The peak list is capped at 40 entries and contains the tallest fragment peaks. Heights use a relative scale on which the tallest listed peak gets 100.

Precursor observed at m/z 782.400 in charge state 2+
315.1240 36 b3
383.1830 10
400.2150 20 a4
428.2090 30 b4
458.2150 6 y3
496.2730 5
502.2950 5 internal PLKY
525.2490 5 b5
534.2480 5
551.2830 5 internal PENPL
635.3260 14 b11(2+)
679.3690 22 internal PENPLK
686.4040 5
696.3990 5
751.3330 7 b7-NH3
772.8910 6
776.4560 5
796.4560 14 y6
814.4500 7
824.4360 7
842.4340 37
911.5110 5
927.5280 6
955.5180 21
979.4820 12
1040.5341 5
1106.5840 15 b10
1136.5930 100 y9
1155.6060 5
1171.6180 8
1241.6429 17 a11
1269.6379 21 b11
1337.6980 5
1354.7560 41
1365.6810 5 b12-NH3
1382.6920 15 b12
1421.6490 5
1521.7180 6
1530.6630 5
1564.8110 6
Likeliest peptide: AENIPENPLKYLY
Match confidence: 0.99
Close rivals: none
Molecular formula: C73H110N16O22 | Calculated monoisotopic mass: 1562.7981 Da | Explained intensity: 61% | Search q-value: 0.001 | Observed mass: 1562.785 Da

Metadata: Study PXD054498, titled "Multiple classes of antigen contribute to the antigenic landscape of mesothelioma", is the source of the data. Organism(s): Homo sapiens. The sample: material: pleural effusion cells; clinical group: epithelioid malignant pleural mesothelioma; extract: HLA class I peptides (W6/32 immunoprecipitation). No protease digestion was performed before the peptides were measured. The spectra were recorded on Bruker Daltonics timsTOF series.